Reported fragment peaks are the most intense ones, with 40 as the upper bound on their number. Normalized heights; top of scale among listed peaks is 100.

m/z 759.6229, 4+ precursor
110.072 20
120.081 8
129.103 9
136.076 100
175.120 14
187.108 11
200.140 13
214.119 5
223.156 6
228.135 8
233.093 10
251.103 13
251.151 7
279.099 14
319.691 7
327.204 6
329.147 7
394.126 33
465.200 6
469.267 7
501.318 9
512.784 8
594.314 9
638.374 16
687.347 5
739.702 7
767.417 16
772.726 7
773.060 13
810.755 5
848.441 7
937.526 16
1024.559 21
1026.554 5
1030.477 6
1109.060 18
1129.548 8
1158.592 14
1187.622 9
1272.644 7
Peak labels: y1 = 175.120, y4 = 501.318, y5 = 638.374, y5^2 = 319.691, y6 = 767.417, y8 = 937.526, y8^2 = 469.267, y9 = 1024.559, y9^2 = 512.784, y10 = 1187.622, y10^2 = 594.314, y12^2 = 687.347, y19^2 = 1109.060, y19^3 = 739.702, y20^2 = 1158.592, y20^3 = 772.726, y22^3 = 848.441, b2 = 279.099, b3 = 394.126, a2 = 251.103, internal NL-CO = 200.140, internal VN = 214.119, internal NL = 228.135, internal VNL = 327.204, internal DVN = 329.147, immonium H = 110.072, immonium Y = 136.076, y20^3 13C = 773.060
What it could be:
#1 YDDVNLVTIRENTEGEYSGLEHQVVR	secure, 99%
Molecular formula: C130H203N37O47
Theoretical neutral mass: 3034.4632 Da
Precursor error: -0.2 ppm
Bond coverage: 13 of 25
Precursor neutral mass: 3034.462 Da

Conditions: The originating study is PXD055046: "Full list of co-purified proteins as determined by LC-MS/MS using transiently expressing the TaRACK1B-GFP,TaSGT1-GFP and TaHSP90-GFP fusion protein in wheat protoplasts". The sample was obtained from Triticum aestivum. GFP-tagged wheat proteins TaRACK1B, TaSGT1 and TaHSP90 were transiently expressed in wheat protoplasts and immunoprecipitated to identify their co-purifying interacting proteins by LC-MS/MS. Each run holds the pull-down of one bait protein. Sample conditions: material: protoplasts; genotype: transient expression of TaSGT1-GFP; treatment: bait TaSGT1-GFP; time: 16 h after transfection; extract: immunoprecipitation eluate. Proteins were proteolysed with trypsin. Fragmentation: HCD.